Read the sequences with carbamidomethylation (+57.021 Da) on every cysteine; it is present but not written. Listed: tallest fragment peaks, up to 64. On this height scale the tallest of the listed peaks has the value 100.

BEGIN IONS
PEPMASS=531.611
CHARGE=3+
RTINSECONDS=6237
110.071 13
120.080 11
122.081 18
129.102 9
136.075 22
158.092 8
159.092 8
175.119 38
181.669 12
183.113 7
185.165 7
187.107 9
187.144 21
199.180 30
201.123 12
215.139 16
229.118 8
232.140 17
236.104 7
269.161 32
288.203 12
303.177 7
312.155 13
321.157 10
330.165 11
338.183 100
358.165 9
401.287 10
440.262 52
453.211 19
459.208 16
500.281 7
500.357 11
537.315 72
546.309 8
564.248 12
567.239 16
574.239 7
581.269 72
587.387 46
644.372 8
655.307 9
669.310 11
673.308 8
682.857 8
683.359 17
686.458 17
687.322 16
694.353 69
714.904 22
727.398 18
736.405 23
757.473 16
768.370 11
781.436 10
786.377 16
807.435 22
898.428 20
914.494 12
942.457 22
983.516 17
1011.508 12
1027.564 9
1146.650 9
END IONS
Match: LDTLEDVLIQDYR
ID confidence: 0.99
PTMs: none; Calculated mass: 1591.8094 Da; Intensity explained: 39%; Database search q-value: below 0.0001; Organism: Mycobacterium tuberculosis
Matched peaks:
  136.075 imm Y
  158.092 y1-NH3
  175.119 y1
  201.123 a2
  229.118 b2
  312.155 b3-H2O
  321.157 y2-NH3
  330.165 b3
  338.183 y2
  453.211 y3
  459.208 int(DTLE)
  564.248 y4-NH3
  581.269 y4
  669.310 b6-H2O
  682.857 y11^2+
  687.322 b6
  694.353 y5
  768.370 b7-H2O
  807.435 y6

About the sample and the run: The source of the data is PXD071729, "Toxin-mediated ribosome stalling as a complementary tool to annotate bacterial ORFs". The sample analysed here came from Mycobacterium tuberculosis H37Rv. Proteins were proteolysed with trypsin. The mass spectrometer was Orbitrap Eclipse.